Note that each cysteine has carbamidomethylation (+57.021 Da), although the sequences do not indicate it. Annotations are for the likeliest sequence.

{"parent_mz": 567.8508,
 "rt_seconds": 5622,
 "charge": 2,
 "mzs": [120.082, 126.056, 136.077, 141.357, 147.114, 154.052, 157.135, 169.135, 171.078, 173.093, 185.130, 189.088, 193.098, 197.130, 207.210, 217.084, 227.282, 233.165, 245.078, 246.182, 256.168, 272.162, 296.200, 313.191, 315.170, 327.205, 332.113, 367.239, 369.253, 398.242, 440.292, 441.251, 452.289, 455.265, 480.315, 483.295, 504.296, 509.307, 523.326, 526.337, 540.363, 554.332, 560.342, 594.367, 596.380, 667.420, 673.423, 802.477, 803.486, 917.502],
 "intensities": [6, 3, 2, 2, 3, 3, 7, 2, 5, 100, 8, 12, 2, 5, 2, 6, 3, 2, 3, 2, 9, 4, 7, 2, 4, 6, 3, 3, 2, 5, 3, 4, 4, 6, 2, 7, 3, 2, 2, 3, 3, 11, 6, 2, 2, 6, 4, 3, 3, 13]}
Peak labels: {"173.093": "y2", "272.162": "y3", "185.130": "b2", "256.168": "b3", "369.253": "b4", "440.292": "b5", "667.420": "b8", "157.135": "a2", "169.135": "int. VP-CO", "197.130": "int. VP", "296.200": "int. VPV", "313.191": "int. IAAG", "327.205": "int. AIAA"}
Sequences that fit:
1. AIAIAAGVPVVPG [near certain]
Modified residues: none | Elemental formula: C53H91N13O14 | Intensity explained: 52% | Precursor neutral mass: 1133.687 Da | Specificity: one end was not made by the enzyme | Order not fixed by the main ion series: A1-I2, A6-V8, P9-V10, P12-G13

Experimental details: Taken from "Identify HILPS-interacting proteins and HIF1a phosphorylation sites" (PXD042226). Sampled organism(s): Homo sapiens. Conditions of this sample: material: RNA pull-down eluate; treatment: bait: biotinylated antisense HILPS RNA (control). Digest: trypsin. Acquisition: HCD on Q Exactive.